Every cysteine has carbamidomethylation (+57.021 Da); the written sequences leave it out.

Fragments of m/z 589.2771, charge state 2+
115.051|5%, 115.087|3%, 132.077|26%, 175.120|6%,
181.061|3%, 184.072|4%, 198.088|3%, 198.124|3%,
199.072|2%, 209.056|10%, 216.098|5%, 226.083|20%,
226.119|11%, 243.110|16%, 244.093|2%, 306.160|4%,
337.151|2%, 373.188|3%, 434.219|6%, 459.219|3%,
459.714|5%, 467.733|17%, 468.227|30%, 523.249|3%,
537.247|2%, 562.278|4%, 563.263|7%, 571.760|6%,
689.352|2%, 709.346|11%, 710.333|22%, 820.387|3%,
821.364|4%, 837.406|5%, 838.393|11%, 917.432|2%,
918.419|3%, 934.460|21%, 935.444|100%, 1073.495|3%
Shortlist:
- NQPQ(+0.98)FQQMR, 60%
- NQPQFQ(+0.98)QMR, 40%
Too few site-determining ions to place the modification firmly.
Protein: UV excision repair protein RAD23 homolog B (RAD23B, P54727); Location: 281-289; Species: Homo sapiens; Measured neutral mass: 1176.540 Da
Annotated peaks, taking the likeliest candidate: 175.120 y1 | 198.124 internal QP-CO | 226.083 b2-NH3 | 226.119 internal QP | 243.110 b2 | 306.160 y2 | 434.219 y3 | 459.714 y7-NH3²⁺ | 468.227 y7²⁺ | 562.278 y4 | 709.346 y5 | 821.364 y6-NH3 | 838.393 y6 | 918.419 y7-NH3 | 935.444 y7

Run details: The sample originates from Homo sapiens. enzyme=trypsin. Fragmentation technique: HCD.